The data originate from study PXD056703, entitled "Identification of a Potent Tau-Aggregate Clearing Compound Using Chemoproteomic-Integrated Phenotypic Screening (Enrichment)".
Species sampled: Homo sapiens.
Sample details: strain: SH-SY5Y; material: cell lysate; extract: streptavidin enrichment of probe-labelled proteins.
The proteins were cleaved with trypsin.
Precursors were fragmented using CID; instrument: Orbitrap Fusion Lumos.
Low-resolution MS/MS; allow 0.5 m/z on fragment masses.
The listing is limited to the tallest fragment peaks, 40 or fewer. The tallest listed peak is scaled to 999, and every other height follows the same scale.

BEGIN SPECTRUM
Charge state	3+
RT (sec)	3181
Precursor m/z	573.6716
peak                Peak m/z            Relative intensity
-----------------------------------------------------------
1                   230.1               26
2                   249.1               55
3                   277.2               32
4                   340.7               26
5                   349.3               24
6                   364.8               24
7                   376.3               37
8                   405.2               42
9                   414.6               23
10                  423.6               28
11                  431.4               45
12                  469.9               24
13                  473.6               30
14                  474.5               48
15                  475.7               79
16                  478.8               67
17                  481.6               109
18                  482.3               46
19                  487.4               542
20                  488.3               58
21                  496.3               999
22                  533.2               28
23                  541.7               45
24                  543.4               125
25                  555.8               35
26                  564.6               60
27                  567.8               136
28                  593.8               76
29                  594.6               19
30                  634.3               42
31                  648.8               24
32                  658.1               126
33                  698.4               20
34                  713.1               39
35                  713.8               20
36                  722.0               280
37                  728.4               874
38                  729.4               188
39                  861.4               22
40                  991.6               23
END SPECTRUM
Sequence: YIQQTK[+229.1629]PLTLER [90%]
PTMs: a TMT 6/10/11-plex tag on K6 | Theoretical neutral mass: 1717.9930 Da | Precursor mass error: +0.0 ppm | Matched intensity: 81% | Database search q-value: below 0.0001 | Protein match: Cleavage and polyadenylation specificity factor subunit 5 (NUDT21, O43809)
Assigned peaks: 249.1 is a2; 277.2 is b2; 364.8 is y6^2; 405.2 is b3; 481.6 is y10^3; 487.4 is b6-18^2; 496.3 is b6^2; 533.2 is b4; 543.4 is y7^2; 567.8 is precursor-18^3; 593.8 is y8^2; 634.3 is b5; 658.1 is y9^2; 722.0 is y10^2; 728.4 is y6; 729.4 is y6 13C; 991.6 is b6